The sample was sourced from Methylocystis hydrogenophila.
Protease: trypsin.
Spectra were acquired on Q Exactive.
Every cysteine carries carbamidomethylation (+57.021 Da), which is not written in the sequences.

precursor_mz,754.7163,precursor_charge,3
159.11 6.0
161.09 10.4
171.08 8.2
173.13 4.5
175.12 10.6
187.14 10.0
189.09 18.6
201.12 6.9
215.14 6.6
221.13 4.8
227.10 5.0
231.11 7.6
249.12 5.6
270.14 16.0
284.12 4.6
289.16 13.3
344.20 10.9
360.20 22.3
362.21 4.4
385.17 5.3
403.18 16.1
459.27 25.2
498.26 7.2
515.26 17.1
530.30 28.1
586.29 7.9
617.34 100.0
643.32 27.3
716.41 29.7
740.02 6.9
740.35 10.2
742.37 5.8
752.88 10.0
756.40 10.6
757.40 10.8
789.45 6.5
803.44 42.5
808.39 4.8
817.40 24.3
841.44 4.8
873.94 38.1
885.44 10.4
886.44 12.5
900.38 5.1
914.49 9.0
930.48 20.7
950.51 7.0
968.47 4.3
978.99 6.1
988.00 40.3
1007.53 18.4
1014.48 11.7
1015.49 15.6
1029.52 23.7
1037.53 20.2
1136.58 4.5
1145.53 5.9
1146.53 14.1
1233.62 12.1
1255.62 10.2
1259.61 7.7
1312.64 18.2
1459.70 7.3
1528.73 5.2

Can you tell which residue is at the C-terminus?
R, that is, arginine.

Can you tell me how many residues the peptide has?
It has 22 residues.

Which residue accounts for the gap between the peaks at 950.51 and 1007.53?
For a gap of 57.02, the match is glycine (G), with residue mass 57.02.

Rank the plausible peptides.
1. STVDLLERDPEGFSVSAVAGGR - 99%

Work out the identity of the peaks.
y7	617.34
y9	803.44
y19 2+	988.00
y17 2+	873.94
y8	716.41
y6	530.30
y5	459.27
y16 2+	817.40
b9	1029.52
y4	360.20
y18 2+	930.48
y20 2+	1037.53
b2	189.09
y11	1007.53
b12	1312.64
b4	403.18
b3-H2O	270.14
y3	289.16
y13	1233.62
y1	175.12
a2	161.09
b11	1255.62
y15 2+	752.88
b8	914.49
b2-H2O	171.08
b13	1459.70
b5-H2O	498.26
y10	950.51
int TV	201.12
b4-H2O	385.17
b14-H2O	1528.73
int PE	227.10
y16-H2O 2+	808.39
int PEG	284.12
int TV-CO	173.13
y12	1136.58

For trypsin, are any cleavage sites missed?
Count: 1. Location: after R8.

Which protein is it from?
1-deoxy-D-xylulose 5-phosphate reductoisomerase (dxr, A0A3G8M426, Methylocystis rosea), residues 36 to 57.

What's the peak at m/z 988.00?
The peak at m/z 988.00 is y19 2+: the last 19 residues (DLLERDPEGFSVSAVAGGR), charge 2+.